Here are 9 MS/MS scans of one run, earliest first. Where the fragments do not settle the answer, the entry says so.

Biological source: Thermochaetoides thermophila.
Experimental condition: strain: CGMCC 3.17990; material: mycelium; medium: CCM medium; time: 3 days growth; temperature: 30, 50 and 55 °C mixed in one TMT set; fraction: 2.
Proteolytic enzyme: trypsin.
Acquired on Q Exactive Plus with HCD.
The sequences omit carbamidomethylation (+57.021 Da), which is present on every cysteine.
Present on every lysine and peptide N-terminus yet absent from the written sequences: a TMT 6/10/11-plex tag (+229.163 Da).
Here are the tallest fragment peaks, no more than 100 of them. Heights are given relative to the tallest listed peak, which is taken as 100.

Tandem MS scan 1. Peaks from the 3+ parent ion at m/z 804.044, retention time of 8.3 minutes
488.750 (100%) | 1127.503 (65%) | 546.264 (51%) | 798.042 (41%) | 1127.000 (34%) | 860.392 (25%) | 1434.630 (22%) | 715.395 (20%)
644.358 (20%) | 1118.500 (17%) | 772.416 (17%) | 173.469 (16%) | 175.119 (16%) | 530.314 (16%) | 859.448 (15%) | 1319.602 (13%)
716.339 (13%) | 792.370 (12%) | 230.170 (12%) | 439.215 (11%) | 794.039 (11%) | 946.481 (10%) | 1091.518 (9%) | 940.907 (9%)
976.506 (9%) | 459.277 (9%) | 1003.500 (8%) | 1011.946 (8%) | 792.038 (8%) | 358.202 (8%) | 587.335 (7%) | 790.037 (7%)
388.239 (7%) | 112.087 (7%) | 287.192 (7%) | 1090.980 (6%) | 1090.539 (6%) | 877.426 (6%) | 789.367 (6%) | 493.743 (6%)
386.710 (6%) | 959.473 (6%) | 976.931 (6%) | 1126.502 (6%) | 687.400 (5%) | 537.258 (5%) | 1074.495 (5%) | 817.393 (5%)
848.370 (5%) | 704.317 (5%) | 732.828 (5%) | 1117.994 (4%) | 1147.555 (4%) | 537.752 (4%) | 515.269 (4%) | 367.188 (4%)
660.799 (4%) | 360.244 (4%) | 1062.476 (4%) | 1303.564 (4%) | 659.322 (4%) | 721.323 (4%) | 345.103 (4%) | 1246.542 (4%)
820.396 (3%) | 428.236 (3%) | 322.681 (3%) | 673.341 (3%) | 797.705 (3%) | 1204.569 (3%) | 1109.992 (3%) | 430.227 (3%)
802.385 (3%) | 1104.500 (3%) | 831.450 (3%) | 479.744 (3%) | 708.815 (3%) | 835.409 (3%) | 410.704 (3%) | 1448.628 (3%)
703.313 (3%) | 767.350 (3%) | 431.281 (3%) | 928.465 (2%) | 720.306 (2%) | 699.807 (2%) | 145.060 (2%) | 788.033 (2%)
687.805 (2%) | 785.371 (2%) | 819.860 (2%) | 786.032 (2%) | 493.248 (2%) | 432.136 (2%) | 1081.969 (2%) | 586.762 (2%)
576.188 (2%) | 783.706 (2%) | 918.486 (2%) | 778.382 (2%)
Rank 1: GTAAGGAGSSGSGGDDVGSGGSSGGRR (confident)
What each peak is: {"y11^2+": 488.750, "y12^2+": 546.264, "precursor-H2O^3+": 798.042, "y10-NH3": 860.392, "b16": 1434.630, "b7": 715.395, "b6": 644.358, "b26^2+": 1118.500, "b8": 772.416, "y1": 175.119, "b4": 530.314, "b9": 859.448, "b15": 1319.602, "y8-NH3": 716.339, "cleaved tag": 230.170, "y10^2+": 439.215, "b10": 946.481, "y12": 1091.518, "y23^2+": 940.907, "b3": 459.277, "b11": 1003.500, "y25^2+": 1011.946, "b5": 587.335, "b2": 388.239, "immonium R-NH3": 112.087, "b1": 287.192, "b12": 1090.539, "y10": 877.426, "y11-NH3": 959.473, "a7": 687.400, "y12-H2O^2+": 537.258, "y12-NH3": 1074.495, "y20^2+": 848.370, "y16^2+": 704.317, "y17^2+": 732.828, "b13": 1147.555, "y12-NH3^2+": 537.752, "y5-NH3": 515.269, "y8^2+": 367.188, "y15^2+": 660.799, "a2": 360.244, "y26^2+": 1062.476, "y15-NH3": 1303.564, "y7-NH3": 659.322, "internal GGDD": 345.103, "y14-NH3": 1246.542, "y9": 820.396, "y4-NH3": 428.236, "b14": 1204.569, "b26-NH3^2+": 1109.992, "y9-H2O": 802.385, "a9": 831.450, "y11-H2O^2+": 479.744, "y9^2+": 410.704, "a3": 431.281, "b10-H2O": 928.465, "internal GS": 145.060, "y19^2+": 819.860, "a10": 918.486}

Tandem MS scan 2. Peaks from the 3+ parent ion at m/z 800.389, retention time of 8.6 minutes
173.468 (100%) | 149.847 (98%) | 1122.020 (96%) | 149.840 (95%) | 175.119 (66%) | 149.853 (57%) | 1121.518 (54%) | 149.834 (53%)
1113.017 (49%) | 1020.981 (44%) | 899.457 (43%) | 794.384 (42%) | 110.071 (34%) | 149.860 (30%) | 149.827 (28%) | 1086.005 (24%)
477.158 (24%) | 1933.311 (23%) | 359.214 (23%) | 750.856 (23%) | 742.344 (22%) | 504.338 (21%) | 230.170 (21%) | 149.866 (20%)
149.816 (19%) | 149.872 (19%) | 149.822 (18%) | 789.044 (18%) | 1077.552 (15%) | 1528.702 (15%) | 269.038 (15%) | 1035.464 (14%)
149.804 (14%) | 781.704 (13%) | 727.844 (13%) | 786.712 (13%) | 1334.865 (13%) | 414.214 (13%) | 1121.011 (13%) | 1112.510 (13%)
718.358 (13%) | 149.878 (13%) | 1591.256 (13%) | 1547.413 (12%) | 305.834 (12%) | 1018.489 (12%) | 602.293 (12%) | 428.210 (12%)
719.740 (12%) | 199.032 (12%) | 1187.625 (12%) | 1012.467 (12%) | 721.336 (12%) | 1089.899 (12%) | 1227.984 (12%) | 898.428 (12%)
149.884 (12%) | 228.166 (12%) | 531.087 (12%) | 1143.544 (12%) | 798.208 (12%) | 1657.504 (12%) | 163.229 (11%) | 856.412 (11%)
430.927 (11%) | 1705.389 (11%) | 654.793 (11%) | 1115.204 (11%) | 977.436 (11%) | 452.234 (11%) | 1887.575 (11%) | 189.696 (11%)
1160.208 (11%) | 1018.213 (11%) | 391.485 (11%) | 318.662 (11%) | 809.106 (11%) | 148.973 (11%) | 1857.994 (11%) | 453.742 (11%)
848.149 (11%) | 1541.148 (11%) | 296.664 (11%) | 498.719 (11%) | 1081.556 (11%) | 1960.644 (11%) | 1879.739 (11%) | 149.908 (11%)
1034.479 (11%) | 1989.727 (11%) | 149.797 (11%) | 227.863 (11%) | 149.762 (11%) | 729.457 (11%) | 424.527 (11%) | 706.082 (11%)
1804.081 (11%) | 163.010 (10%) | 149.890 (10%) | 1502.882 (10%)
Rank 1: ESSAGGHSSNNSRPISPSAGDR (fairly confident)
What each peak is: {"y1": 175.119, "b21^2+": 1113.017, "y21^2+": 1020.981, "y9": 899.457, "precursor-H2O^3+": 794.384, "immonium H": 110.071, "b1": 359.214, "b13^2+": 750.856, "b13-NH3^2+": 742.344, "cleaved tag": 230.170, "b6": 718.358, "b19-NH3^2+": 1018.489, "y6": 602.293, "b7^2+": 428.210, "y21-NH3^2+": 1012.467, "y18^2+": 898.428, "b10": 1143.544}

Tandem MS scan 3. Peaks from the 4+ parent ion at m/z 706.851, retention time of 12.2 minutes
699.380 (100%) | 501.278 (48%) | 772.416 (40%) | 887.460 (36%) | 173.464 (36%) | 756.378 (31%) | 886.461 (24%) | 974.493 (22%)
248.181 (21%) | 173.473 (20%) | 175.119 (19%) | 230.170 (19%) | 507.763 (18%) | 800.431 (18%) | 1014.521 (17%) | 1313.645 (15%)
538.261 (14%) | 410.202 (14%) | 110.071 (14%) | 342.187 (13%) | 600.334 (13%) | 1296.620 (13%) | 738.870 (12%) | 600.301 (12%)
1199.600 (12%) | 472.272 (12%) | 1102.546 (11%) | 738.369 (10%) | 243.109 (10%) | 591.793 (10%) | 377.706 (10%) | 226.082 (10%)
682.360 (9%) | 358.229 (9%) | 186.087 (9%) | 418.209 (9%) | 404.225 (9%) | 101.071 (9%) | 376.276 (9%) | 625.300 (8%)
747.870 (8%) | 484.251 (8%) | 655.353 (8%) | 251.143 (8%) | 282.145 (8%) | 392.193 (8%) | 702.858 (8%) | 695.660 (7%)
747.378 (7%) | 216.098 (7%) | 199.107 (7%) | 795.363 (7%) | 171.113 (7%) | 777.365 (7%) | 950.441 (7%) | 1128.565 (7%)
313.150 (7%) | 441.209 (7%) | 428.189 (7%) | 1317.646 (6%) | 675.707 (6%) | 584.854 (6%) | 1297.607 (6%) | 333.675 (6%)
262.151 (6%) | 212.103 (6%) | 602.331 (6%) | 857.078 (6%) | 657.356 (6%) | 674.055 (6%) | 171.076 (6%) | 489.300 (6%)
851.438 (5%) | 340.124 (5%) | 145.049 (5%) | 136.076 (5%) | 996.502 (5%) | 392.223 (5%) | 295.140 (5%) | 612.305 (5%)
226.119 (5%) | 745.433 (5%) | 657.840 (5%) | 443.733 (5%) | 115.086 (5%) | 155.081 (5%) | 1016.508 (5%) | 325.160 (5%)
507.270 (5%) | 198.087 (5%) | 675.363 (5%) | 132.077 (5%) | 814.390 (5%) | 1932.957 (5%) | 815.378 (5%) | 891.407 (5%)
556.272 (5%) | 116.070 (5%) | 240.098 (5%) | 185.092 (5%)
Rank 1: QNQTANQNANPPSQQSSTPTPGATR (confident)
What each peak is: {"y7": 699.380, "y5": 501.278, "b5": 772.416, "y9": 887.460, "y15^2+": 756.378, "b6": 886.461, "y10": 974.493, "y1": 175.119, "cleaved tag": 230.170, "y8": 800.431, "b7": 1014.521, "b10": 1313.645, "internal PPSQQ": 538.261, "internal PPSQ": 410.202, "b3": 600.334, "b10-NH3": 1296.620, "b9": 1199.600, "b2": 472.272, "y11": 1102.546, "internal NQ": 243.109, "y7-NH3": 682.360, "b1": 358.229, "internal AN": 186.087, "y4": 404.225, "immonium Q": 101.071, "internal PPSQQS": 625.300, "y15-NH3^2+": 747.870, "y5-NH3": 484.251, "y5^2+": 251.143, "internal PPS": 282.145, "y15-H2O^2+": 747.378, "internal SQ": 216.098, "internal TP": 199.107, "internal TP-CO": 171.113, "b8": 1128.565, "internal PSQ": 313.150, "internal PSQQ": 441.209, "internal ANQN": 428.189, "y13": 1317.646, "internal NP": 212.103, "y6": 602.331, "b7-H2O": 996.502, "internal PSQ-H2O": 295.140, "internal PGA": 226.119, "internal PG": 155.081, "internal SQ-H2O": 198.087, "internal PS": 185.092}

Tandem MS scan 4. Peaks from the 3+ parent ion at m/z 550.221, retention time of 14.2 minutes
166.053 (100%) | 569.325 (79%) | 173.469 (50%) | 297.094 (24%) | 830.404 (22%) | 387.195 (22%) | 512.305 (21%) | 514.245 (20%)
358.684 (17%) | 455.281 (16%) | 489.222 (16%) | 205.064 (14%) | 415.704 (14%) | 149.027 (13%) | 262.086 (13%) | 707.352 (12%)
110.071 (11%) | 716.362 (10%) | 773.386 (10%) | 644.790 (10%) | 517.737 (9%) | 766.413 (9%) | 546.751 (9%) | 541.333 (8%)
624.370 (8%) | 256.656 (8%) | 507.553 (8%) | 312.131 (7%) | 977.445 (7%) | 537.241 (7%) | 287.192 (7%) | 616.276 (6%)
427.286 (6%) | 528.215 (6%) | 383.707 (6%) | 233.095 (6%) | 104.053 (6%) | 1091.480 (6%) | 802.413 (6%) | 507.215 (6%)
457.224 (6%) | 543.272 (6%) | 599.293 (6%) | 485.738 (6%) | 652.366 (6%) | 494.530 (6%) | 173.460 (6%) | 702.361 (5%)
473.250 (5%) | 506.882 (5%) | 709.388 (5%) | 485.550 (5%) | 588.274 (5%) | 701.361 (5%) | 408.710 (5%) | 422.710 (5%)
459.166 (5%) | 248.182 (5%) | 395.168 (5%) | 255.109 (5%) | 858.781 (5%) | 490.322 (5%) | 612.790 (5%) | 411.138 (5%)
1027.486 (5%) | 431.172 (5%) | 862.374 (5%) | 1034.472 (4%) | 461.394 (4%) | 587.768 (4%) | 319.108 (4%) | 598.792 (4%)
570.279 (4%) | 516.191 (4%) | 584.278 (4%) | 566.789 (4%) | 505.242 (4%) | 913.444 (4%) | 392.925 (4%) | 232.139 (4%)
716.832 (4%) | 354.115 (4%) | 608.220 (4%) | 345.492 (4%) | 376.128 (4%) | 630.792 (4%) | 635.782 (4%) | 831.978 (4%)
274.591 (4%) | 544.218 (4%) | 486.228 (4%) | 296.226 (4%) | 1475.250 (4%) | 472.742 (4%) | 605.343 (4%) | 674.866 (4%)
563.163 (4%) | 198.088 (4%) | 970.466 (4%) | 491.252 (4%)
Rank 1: no reliable match

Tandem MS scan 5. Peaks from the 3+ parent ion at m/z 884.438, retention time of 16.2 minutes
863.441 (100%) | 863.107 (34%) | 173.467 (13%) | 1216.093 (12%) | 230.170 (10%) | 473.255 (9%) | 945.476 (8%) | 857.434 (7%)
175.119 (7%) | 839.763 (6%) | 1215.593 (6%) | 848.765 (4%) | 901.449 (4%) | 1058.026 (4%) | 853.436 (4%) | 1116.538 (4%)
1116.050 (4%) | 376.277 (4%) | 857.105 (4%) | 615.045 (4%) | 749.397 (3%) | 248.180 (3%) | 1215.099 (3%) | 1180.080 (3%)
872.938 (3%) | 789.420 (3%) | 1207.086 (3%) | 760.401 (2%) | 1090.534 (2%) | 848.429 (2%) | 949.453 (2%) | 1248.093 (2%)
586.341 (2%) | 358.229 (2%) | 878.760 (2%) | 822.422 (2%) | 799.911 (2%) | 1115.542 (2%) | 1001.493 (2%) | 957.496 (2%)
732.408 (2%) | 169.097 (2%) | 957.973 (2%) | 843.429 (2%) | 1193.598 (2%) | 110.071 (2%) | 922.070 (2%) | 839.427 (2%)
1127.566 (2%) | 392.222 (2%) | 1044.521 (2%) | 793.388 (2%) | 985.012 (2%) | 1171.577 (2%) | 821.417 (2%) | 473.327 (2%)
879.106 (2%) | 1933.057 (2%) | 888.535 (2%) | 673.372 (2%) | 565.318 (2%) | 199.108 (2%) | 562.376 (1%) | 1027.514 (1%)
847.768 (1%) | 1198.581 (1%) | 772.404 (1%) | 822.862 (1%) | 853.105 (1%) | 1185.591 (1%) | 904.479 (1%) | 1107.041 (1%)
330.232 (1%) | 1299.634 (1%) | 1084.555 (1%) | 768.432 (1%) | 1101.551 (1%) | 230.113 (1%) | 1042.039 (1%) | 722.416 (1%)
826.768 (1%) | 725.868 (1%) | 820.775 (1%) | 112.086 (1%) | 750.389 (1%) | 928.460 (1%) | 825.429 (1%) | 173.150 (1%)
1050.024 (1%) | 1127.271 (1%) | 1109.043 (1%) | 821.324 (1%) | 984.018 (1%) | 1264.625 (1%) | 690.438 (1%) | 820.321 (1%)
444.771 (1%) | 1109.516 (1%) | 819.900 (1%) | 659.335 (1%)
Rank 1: QDLSSM[+15.9949]NSINSQRPLNNSGTSR (fairly confident)
What each peak is: {"precursor-CH4SO^3+ iso1": 863.441, "precursor-CH4SO^3+": 863.107, "cleaved tag": 230.170, "b2": 473.255, "y9": 945.476, "y1": 175.119, "y16^2+": 872.938, "b5": 760.401, "y8": 848.429, "b3": 586.341, "b1": 358.229, "precursor-NH3^3+": 878.760, "a5": 732.408, "b8-CH4SO": 1044.521, "b4": 673.372, "y14^2+": 772.404, "a1": 330.232, "y12-NH3": 1299.634, "y10-NH3": 1084.555, "immonium R-NH3": 112.086}

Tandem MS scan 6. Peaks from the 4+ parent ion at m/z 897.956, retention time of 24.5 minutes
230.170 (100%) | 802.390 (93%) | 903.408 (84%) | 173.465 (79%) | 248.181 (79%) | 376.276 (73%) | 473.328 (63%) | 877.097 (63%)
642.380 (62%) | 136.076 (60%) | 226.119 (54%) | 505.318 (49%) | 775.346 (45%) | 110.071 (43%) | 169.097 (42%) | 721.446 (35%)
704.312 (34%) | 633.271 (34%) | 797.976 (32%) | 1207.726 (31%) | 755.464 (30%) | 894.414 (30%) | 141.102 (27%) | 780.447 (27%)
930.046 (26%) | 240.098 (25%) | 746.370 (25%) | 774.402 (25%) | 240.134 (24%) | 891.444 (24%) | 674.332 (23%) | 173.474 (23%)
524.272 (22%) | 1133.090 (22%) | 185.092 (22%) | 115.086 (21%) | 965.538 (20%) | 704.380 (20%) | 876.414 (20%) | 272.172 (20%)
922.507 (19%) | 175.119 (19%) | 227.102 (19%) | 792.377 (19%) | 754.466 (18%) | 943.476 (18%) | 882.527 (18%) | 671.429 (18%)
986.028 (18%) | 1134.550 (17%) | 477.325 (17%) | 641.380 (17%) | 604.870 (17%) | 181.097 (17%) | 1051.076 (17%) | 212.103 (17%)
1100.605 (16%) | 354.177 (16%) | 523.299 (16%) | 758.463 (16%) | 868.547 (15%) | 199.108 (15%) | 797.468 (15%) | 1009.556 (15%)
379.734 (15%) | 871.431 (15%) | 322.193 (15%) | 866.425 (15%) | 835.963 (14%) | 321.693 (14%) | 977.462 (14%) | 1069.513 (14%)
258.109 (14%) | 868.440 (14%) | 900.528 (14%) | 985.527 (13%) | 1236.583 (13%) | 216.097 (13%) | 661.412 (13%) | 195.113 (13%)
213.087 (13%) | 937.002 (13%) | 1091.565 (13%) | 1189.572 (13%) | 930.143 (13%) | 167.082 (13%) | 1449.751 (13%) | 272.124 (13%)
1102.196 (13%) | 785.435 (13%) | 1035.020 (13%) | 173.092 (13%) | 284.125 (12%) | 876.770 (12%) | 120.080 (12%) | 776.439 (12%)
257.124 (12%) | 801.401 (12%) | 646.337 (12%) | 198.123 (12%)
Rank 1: unidentified

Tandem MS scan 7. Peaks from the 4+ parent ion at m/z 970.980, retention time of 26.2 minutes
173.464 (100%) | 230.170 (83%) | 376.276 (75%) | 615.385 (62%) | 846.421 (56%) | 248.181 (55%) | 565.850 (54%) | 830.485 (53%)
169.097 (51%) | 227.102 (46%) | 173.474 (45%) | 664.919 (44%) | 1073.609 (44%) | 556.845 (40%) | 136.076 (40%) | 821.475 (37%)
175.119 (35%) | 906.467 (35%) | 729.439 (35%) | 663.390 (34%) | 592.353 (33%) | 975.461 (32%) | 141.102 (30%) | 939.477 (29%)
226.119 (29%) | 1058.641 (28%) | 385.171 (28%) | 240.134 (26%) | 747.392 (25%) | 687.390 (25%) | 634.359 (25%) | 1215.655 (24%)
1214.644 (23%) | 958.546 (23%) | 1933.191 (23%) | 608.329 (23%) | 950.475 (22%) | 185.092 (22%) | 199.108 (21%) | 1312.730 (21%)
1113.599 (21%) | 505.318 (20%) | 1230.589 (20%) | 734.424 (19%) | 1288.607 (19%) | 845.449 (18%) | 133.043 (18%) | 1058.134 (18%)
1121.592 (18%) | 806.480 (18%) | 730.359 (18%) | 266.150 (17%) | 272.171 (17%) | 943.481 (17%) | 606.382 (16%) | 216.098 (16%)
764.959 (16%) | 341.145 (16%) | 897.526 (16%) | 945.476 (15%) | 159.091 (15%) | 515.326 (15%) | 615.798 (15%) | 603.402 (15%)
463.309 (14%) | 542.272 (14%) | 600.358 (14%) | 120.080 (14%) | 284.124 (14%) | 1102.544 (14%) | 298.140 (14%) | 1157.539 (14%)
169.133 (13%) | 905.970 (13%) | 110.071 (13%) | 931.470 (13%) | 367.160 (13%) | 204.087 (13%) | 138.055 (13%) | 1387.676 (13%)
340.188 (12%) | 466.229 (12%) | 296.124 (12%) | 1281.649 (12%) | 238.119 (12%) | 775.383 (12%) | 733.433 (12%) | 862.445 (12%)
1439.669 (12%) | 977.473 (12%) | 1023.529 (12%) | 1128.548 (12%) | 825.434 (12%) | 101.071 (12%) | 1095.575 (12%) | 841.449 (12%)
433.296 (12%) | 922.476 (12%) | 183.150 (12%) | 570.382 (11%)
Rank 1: APTM[+15.9949]EAPSAEMTTVSSSQETSAEPAAPELAASEK (fairly confident)
What each peak is: {"cleaved tag": 230.170, "y1": 376.276, "b6": 846.421, "y6-NH3": 830.485, "y8": 1073.609, "y16-H2O^2+": 906.467, "y4": 663.390, "y3": 592.353, "internal EAPS": 385.171, "internal PAA": 240.134, "a5": 747.392, "y10": 1215.655, "y7-H2O": 958.546, "y11": 1312.730, "y2": 505.318, "b10": 1230.589, "y5": 734.424, "b7": 943.481, "internal EAP": 298.140, "internal PEL": 340.188, "internal PAAPE": 466.229, "b5": 775.383, "immonium Q": 101.071}

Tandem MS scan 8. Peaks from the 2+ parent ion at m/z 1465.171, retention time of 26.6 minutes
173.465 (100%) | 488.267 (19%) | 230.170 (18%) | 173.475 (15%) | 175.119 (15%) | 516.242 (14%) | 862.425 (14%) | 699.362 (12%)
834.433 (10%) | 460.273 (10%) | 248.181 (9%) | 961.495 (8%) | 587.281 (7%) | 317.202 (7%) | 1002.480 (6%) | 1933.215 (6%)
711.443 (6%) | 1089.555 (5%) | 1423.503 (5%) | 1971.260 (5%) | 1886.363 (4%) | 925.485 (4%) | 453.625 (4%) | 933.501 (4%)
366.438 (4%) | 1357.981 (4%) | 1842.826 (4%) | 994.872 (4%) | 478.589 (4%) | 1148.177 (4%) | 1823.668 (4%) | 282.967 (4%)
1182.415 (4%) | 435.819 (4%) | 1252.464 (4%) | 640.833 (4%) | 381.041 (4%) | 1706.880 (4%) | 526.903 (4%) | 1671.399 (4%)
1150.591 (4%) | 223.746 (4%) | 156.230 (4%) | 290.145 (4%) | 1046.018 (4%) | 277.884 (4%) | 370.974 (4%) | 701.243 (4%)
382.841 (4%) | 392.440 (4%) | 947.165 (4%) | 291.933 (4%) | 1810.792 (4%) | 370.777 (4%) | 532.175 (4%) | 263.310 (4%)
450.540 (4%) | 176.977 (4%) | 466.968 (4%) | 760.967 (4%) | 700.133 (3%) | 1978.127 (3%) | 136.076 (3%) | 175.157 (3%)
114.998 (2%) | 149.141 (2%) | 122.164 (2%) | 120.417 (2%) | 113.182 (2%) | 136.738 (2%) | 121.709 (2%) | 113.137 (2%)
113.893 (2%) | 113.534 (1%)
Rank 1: SGNPNYVQFCGNMTQSTNLAPEDR (fairly confident)
What each peak is: {"b3": 488.267, "cleaved tag": 230.170, "y1": 175.119, "y4": 516.242, "b6": 862.425, "b5": 699.362, "a6": 834.433, "a3": 460.273, "b7": 961.495, "y5": 587.281, "b1": 317.202, "y9": 1002.480, "b8": 1089.555, "a7": 933.501, "y2": 290.145, "immonium Y": 136.076}

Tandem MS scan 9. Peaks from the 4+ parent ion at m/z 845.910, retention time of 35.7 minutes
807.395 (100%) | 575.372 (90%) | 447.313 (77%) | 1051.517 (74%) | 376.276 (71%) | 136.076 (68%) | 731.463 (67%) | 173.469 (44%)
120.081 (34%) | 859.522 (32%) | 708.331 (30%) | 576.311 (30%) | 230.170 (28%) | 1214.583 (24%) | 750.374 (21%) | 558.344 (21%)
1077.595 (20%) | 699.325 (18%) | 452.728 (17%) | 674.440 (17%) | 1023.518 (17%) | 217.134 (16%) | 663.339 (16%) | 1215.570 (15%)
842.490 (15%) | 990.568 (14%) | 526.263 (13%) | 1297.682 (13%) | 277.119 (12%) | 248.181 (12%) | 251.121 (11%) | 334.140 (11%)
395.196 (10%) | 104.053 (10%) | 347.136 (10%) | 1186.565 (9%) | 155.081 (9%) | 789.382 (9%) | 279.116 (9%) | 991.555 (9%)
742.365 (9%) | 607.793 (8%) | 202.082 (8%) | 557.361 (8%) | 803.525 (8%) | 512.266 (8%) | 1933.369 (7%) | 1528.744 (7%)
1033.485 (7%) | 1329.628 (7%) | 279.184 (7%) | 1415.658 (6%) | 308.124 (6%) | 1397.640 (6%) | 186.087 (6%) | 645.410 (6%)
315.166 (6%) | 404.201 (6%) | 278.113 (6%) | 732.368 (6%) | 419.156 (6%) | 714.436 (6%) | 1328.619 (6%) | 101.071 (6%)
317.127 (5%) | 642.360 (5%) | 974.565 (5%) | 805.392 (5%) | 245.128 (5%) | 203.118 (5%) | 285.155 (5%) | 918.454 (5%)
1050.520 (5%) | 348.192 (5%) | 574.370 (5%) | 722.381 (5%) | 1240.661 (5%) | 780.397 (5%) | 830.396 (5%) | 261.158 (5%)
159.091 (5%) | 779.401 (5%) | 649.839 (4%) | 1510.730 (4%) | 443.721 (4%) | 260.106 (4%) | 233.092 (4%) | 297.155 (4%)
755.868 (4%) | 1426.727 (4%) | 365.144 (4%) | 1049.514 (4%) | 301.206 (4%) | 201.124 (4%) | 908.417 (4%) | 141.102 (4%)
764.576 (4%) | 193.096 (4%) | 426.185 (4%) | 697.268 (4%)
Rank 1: unknown